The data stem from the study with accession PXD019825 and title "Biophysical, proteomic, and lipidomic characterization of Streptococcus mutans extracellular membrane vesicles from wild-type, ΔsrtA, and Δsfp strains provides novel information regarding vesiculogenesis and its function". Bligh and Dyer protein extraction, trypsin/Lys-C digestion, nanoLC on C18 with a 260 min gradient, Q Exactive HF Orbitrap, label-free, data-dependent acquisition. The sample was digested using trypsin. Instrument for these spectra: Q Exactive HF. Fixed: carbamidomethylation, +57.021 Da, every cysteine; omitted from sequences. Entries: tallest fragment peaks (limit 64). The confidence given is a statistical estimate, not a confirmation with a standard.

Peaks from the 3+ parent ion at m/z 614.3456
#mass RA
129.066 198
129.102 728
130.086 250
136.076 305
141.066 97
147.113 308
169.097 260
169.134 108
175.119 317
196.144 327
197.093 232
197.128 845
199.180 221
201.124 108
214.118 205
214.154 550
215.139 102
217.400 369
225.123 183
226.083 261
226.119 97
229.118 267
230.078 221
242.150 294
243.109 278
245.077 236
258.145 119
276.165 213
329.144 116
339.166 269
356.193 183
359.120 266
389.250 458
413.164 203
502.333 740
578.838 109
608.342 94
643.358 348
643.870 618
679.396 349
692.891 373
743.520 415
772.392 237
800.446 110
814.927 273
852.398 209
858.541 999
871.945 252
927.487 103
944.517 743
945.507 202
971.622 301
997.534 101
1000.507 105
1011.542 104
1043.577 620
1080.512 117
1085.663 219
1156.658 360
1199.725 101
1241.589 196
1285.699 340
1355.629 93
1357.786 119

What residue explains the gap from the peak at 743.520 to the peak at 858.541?
Delta = 115.021; match: aspartate (D) (residue mass 115.027).

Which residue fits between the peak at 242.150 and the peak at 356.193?
The spacing comes out at 114.043. That corresponds to asparagine (N), residue mass 114.043.

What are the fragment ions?
y_1 (175.119) | a_2 (214.154) | b_2-NH3 (225.123) | b_2 (242.150) | y_2 (276.165) | b_3-NH3 (339.166) | b_3 (356.193) | y_3 (389.250) | y_4 (502.333) | precursor-H2O(3+) (608.342) | y_11(2+) (643.870) | y_12(2+) (679.396) | y_6 (743.520) | y_14(2+) (800.446) | b_8-H2O (852.398) | y_7 (858.541) | y_8 (971.622) | b_10-H2O (1080.512) | y_9 (1085.663) | y_10 (1199.725) | y_12 (1357.786)

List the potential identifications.
- QLNQASNNIDKLLITR - 99%

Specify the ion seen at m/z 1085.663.
What appears at m/z 1085.663 is y_9, namely the last 9 residues (NIDKLLITR), charge 1+.